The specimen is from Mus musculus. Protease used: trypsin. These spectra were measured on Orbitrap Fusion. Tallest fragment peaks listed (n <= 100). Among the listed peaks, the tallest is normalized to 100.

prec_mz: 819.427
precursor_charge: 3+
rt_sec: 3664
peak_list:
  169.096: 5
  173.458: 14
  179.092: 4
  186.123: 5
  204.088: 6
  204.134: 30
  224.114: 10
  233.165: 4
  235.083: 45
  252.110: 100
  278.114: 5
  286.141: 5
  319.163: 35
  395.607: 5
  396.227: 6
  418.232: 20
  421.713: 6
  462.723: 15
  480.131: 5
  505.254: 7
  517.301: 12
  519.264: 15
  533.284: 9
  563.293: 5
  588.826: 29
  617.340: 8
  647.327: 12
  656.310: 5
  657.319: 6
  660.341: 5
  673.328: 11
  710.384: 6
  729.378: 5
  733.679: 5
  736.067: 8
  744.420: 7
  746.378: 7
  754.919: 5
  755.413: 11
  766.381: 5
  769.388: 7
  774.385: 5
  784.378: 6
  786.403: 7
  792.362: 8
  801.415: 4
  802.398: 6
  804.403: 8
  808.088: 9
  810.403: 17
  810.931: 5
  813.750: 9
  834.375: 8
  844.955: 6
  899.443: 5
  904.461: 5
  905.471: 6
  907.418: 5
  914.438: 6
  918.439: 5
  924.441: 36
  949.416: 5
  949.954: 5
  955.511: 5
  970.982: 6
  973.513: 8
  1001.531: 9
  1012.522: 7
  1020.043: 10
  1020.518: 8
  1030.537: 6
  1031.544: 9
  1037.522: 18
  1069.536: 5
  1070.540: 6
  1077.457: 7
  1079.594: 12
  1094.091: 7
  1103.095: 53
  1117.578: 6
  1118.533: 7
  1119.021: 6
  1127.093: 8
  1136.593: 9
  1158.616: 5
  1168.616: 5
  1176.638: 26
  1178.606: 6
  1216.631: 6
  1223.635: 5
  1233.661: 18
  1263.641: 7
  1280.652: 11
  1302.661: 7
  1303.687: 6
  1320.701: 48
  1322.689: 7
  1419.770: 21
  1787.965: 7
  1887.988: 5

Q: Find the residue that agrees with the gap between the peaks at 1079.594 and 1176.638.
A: The separation is 97.044, consistent with proline (P) at residue mass 97.053.

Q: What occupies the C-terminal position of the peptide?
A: The residue is lysine (K).

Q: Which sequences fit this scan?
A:
1. NHPALNYNIVSGPPTHNIVVN[Deamidated]GK, 99%

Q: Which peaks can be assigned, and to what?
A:
y2+	204.134
y3+	319.163
y4+	418.232
y5+	517.301
y7+	744.420
y10+	1079.594
y11+	1176.638
y11++	588.826
y12+	1233.661
y12++	617.340
y13+	1320.701
y14+	1419.770
y14++	710.384
y17++	905.471
y21++	1103.095
b2+	252.110
b5+	533.284
b6+	647.327
b7+	810.403
b8+	924.441
b8++	462.723
b9+	1037.522
b9++	519.264
b10+	1136.593
b11+	1223.635
b12+	1280.652
b19++	1020.043
b21++	1127.093
y2-H2O+	186.123
y11-H2O+	1158.616
y12-NH3+	1216.631
y13-H2O+	1302.661
y13-NH3+	1303.687
y21-H2O++	1094.091
b2-NH3+	235.083
b8-NH3+	907.418
b9-NH3+	1020.518
b12-NH3+	1263.641
b14-NH3++	729.378
a2+	224.114
p-NH3+++	813.750
int(PA)	169.096
int(NY)	278.114
int(PALN)	396.227
int(PTHNI)	563.293
int(PPTHNI)	660.341
int(PALNYN)	673.328

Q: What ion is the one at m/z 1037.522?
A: m/z 1037.522 is identified as b9+, representing the first 9 residues (NHPALNYNI), charge 1+.

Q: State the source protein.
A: Serine palmitoyltransferase 1 (Sptlc1, O35704), residues 76 to 98.

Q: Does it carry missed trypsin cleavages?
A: Count: 0.

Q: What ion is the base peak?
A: Ion b2+ is the peak at m/z 252.110: the first 2 residues (NH), charge 1+.